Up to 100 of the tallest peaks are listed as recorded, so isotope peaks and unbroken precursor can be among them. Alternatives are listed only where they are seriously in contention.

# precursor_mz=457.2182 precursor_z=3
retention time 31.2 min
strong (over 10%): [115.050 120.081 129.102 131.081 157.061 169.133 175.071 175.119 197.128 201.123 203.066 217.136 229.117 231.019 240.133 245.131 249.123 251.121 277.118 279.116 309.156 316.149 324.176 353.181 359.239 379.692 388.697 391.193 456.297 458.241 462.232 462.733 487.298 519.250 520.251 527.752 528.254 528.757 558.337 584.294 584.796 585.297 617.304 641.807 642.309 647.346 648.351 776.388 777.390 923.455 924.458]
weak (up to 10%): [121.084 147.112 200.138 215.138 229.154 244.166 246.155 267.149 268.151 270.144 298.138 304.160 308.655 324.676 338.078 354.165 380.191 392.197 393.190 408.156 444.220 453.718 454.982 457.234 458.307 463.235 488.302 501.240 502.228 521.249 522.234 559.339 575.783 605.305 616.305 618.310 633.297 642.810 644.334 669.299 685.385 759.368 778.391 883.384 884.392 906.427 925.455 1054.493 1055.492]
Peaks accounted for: 175.119 y(1) +R | 304.160 y(2) +E | 391.193 y(3) +S | 519.250 y(4) +Q | 647.346 y(5) +K | 324.176 y(5)^2 | 776.388 y(6) +E | 388.697 y(6)^2 | 923.455 y(7) +F | 462.232 y(7)^2 | 1054.493 y(8) +M | 527.752 y(8)^2 | 584.294 y(9)^2 +L | 641.807 y(10)^2 +D | 203.066 b(2) +SD | 316.149 b(3) +L | 501.240 y(4)-H2O | 502.228 y(4)-NH3 | 251.121 y(4)-H2O^2 | 759.368 y(6)-NH3 | 379.692 y(6)-H2O^2 | 906.427 y(7)-NH3 | 453.718 y(7)-NH3^2 | 575.783 y(9)-NH3^2 | 633.297 y(10)-NH3^2 | 298.138 b(3)-H2O | 175.071 a(2) | 201.123 int(DL-CO) | 217.136 int(LM-CO) | 229.117 int(DL) | 245.131 int(LM) | 249.123 int(FE-CO) | 277.118 int(FE) | 279.116 int(MF) | 392.197 int(LMF) | 408.156 int(MFE) | 120.081 imm(F) | 121.084 imm(F) iso1 | 324.676 y(5)^2 iso1 | 380.191 y(6)-H2O^2 iso1 | 462.733 y(7)^2 iso1 | 463.235 y(7)^2 iso2 | 520.251 y(4) iso1 | 528.254 y(8)^2 iso1 | 528.757 y(8)^2 iso2 | 584.796 y(9)^2 iso1 | 585.297 y(9)^2 iso2 | 642.309 y(10)^2 iso1 | 642.810 y(10)^2 iso2 | 648.351 y(5) iso1 | 777.390 y(6) iso1 | 778.391 y(6) iso2 | 924.458 y(7) iso1 | 925.455 y(7) iso2 | 1055.492 y(8) iso1
Rank 1: SDLMFEKQSER [firm]
Mods: none | Chemical formula: C57H92N16O21S | Theoretical neutral mass: 1368.6344 Da | Mass error: -1.2 ppm | Share of listed intensity explained: 74% | Species: Homo sapiens | Stretches of unproven order: none

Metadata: The specimen is from Homo sapiens. Digestion of the proteins employed trypsin. Fragmentation used: HCD.